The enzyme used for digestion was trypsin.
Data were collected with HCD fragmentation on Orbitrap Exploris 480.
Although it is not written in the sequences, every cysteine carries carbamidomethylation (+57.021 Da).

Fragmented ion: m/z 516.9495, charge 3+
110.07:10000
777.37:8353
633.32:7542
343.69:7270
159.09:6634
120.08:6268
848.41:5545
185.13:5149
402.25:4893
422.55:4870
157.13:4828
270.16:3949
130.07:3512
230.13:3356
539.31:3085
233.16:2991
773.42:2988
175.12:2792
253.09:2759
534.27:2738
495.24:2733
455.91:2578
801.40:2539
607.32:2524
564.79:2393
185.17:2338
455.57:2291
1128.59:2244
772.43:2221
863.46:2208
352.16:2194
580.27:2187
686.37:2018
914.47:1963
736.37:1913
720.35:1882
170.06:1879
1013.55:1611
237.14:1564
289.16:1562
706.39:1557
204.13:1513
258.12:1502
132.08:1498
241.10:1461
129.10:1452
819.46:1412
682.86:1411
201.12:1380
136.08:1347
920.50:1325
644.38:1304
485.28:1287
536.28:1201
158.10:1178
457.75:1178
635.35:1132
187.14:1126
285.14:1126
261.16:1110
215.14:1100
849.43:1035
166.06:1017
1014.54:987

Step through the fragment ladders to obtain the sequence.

The precursor m/z of 516.9495 at charge 3+ translates to a neutral mass of 1547.827 Da.

y ions: C-terminus first, starting mass water plus a proton (19.018):
y1 175.12: +156.10 = R
y2 289.16: +114.04 = N
y3 402.25: +113.09 = L/I
y4 539.31: +137.06 = H
y5 686.37: +147.06 = F
y6 801.40: +115.03 = D
y8 1013.55: +212.15 = a mass that would fit L/I + V
y9 1128.59: +115.04 = D
From the final y ion to the full peptide (MH+): 420.24 = a gap (residues unknown)

b series, read from the N-terminus, starting from a proton (1.007):
b2 185.13: +184.12 = a mass that would fit A + L/I
b? 536.28: +351.15 = a gap (residues unknown)
b? 635.35: +99.07 = V
b? 863.46: +228.11 = a mass that would fit D + L/I, or E + V, or M + P

From b 185.13, y 1128.59 and the neutral mass: 236.12 = a mass that would fit H + V
From b 635.35, y 801.40 and the neutral mass: 113.09 = L/I

Combined: [184.12 Da][236.12 Da]DVLDFHLNR. These steps give only the mass of each gap. Read L as L or I.

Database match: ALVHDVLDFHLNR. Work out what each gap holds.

- AL: calculated 184.121, observed 184.12
- VH: calculated 236.127, observed 236.12
Total: 1547.821 Da calculated, 1547.827 Da from the precursor.

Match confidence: confident, 99%
Annotated peaks:
- 175.12: y1 +R
- 289.16: y2 +N
- 402.25: y3 +L
- 539.31: y4 +H
- 270.16: y4(2+)
- 686.37: y5 +F
- 343.69: y5(2+)
- 801.40: y6 +D
- 457.75: y7(2+) +L
- 1013.55: y8 +V
- 1128.59: y9 +D
- 564.79: y9(2+)
- 633.32: y10(2+) +H
- 422.55: y10(3+)
- 682.86: y11(2+) +V
- 455.57: y11(3+)
- 185.13: b2 +AL
- 536.28: b5 +VHD
- 635.35: b6 +V
- 863.46: b8 +LD
- 157.13: a2
- 237.14: VH internal
- 253.09: HD internal
- 285.14: FH internal
- 352.16: VHD internal
- 110.07: immonium H
- 120.08: immonium F
- 455.91: y11(3+)+i